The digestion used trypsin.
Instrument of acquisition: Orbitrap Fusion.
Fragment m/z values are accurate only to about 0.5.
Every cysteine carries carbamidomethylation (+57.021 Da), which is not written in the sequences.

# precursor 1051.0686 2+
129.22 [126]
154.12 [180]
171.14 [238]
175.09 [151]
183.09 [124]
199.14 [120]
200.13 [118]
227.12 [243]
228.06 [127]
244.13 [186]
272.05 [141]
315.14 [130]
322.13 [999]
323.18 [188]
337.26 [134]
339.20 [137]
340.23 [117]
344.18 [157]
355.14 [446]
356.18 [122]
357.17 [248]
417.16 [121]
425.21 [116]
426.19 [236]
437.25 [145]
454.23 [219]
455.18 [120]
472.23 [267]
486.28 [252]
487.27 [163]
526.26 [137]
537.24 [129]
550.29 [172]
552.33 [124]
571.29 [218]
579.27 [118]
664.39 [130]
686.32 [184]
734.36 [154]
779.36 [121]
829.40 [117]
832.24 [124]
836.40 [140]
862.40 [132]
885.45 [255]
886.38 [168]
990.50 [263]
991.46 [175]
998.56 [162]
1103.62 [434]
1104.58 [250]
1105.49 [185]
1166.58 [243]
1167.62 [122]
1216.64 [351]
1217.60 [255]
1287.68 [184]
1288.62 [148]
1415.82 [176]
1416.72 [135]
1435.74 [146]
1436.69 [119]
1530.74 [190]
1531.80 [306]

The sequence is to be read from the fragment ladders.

Neutral mass 2100.123 Da (precursor m/z 1051.0686, 2+).

y ladder (C-terminus first), start = water + proton (19.018):
y1 175.09: +156.07 = R
y2 322.13: +147.04 = F
y3 437.25: +115.12 = D
y4 550.29: +113.04 = L/I
y6 734.36: +184.07 = possibly A + L/I, or P + S (order not shown)
y7 862.40: +128.04 = K/Q
y8 990.50: +128.10 = K/Q
y9 1103.62: +113.12 = L/I
y10 1216.64: +113.02 = L/I
y11 1287.68: +71.04 = A
y12 1415.82: +128.14 = K/Q
y13 1530.74: +114.92 = D
Going from the last y ion to the whole peptide (MH+): 570.39 = a gap of unknown composition

Start at 1.007 (a proton) and follow the b series from the N-terminus:
b2 244.13: +243.12 = possibly D + K/Q, or E + N, or G + W, or R + S (order not shown)
b3 357.17: +113.04 = L/I
b4 472.23: +115.06 = D
b5 571.29: +99.06 = V
b6 686.32: +115.03 = D
b8 885.45: +199.13 = possibly A + K/Q (order not shown)
b9 998.56: +113.11 = L/I

These singly charged ions give only part of the sequence: (243.12 Da)LDVD(K/Q)ALL(K/Q)(K/Q)(184.07 Da)LDFR. L = Leu or Ile.

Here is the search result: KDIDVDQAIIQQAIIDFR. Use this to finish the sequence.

243.12: KD, 243.122 by calculation
184.07: AI, 184.121 by calculation
Total: 2100.122 Da calculated, 2100.123 Da from the precursor.

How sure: 99%
Fragment ions: 175.09: y1; 227.12: b2-17; 244.13: b2; 322.13: y2; 339.20: b3-18; 357.17: b3; 437.25: y3; 454.23: b4-18; 472.23: b4; 550.29: y4; 552.33: y9^2; 571.29: b5; 686.32: b6; 734.36: y6; 862.40: y7; 885.45: b8; 886.38: b8+i; 990.50: y8; 991.46: y8+i; 998.56: b9; 1103.62: y9; 1104.58: y9+i; 1216.64: y10; 1217.60: y10+i; 1287.68: y11; 1288.62: y11+i; 1415.82: y12; 1416.72: y12+i; 1530.74: y13